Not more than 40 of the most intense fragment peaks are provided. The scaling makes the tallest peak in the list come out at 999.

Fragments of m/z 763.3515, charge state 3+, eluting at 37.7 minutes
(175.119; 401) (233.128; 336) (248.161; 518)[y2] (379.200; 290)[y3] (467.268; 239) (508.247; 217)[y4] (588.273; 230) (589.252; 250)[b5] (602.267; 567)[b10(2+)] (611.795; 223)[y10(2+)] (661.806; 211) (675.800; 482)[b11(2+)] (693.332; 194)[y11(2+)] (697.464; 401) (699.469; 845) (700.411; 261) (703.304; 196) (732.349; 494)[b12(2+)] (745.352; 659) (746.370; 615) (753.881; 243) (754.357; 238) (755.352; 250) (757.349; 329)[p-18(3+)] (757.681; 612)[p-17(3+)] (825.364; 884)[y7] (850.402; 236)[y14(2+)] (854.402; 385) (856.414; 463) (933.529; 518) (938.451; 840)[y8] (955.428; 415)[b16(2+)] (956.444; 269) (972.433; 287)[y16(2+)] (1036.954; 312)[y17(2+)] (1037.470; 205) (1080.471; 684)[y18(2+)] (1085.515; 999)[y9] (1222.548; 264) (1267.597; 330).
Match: KSEEDGKEYHFISTEEMTK [confident]
Molecular formula: C98H150N24O37S
Precursor mass error: +0.5 ppm
Backbone bonds with an ion: 12 of 18
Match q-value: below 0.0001
Protein: 55 kDa erythrocyte membrane protein (Mpp1, P70290)
Protein positions: 323-341
Measured neutral mass: 2287.033 Da
Residues the ladder does not order: E4-D5, G6-E8, S13-E15, T18-K19

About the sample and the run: Species sampled: Mus musculus. The sample: strain: C57BL/6; material: jejunum enterocytes. Protein cleavage by trypsin. The fragmentation method was HCD.